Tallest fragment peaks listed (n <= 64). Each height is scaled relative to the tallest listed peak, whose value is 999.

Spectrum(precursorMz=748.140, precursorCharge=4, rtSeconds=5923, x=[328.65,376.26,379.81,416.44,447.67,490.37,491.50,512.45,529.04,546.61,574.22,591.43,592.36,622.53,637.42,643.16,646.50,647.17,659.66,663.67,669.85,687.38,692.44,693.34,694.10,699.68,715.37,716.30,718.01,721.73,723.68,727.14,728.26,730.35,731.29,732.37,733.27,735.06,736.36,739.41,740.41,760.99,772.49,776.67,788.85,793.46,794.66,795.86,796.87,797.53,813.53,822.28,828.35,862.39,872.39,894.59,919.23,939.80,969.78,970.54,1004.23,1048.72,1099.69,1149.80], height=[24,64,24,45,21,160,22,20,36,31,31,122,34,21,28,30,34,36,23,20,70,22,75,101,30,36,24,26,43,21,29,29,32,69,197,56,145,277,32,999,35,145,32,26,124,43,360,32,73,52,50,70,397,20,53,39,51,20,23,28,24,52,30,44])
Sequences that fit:
#1 [TMT6plex]-EK[TMT6plex]DPEIFC[Carbamidomethyl]DPFTSATTTTNK[TMT6plex], confident
PTMs: a TMT 6/10/11-plex tag on the N-terminus, a TMT 6/10/11-plex tag on K2, carbamidomethylation on C8 and a TMT 6/10/11-plex tag on K20
Protein: Epidermal growth factor receptor substrate 15 (EPS15, P42566)
Residues: 817-836
Neutral mass: 2988.531 Da
Peak annotations: 739.41 -> b8++; 828.35 -> y13-H2O++ or y13-NH3++; 490.37 -> y2+; 591.43 -> y3+; 692.44 -> y4+; 376.26 -> y1+; 1048.72 -> b14++; 813.53 -> b3-H2O+; 1149.80 -> b16++; 793.46 -> y5+; 894.59 -> y6+; 592.36 -> y3+ isotope; 491.50 -> y2+ isotope

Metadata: Organism(s): Homo sapiens. The sample: fraction: 5. Enzyme used for proteolysis: trypsin. The measurements used Orbitrap Fusion Lumos as the mass spectrometer and CID for fragmentation. Fragment tolerance: 0.5 m/z.